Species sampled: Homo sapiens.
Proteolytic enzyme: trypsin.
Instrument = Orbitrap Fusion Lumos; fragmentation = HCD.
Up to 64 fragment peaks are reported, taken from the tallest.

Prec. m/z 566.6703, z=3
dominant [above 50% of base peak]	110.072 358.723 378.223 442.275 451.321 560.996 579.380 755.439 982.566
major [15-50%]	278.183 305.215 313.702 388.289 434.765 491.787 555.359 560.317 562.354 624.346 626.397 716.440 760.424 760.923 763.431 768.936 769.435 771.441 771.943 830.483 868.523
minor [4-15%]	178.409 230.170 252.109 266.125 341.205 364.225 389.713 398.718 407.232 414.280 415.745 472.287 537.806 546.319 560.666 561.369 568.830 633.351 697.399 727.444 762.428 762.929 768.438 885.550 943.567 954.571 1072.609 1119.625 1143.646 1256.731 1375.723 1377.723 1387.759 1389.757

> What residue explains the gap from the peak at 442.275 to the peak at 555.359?
Delta = 113.084; match: leucine or isoleucine (L/I) (residue mass 113.084).

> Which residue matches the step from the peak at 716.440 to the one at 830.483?
Subtraction gives 114.043, which matches the residue mass of asparagine (N) (114.043).

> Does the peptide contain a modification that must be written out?
Affirmative: a TMTpro tag on the N-terminus and a TMTpro tag on K9.

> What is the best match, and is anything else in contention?
  [TMTpro]-HLAELNHQK[TMTpro]	99%

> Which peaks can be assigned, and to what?
110.07: imm. H
252.11: internal NH
266.13: internal HQ
278.18: b2 2+
305.22: tag ion
313.70: b3 2+
358.72: y3 2+
378.22: b4 2+
407.23: y4-NH3 2+
414.28: a1
415.75: y4 2+
434.77: b5 2+
442.28: b1
451.32: y1
472.29: y5 2+
491.79: b6 2+
555.36: b2
560.32: b7 2+
560.67: precursor-H2O 3+
561.00: precursor-NH3 3+
561.37: y2-H2O
562.35: y2-NH3
579.38: y2
624.35: b8 2+
626.40: b3
716.44: y3
727.44: a4
755.44: b4
830.48: y4
868.52: b5
943.57: y5
954.57: a6
982.57: b6
1072.61: y6
1119.63: b7
1143.65: y7
1256.73: y8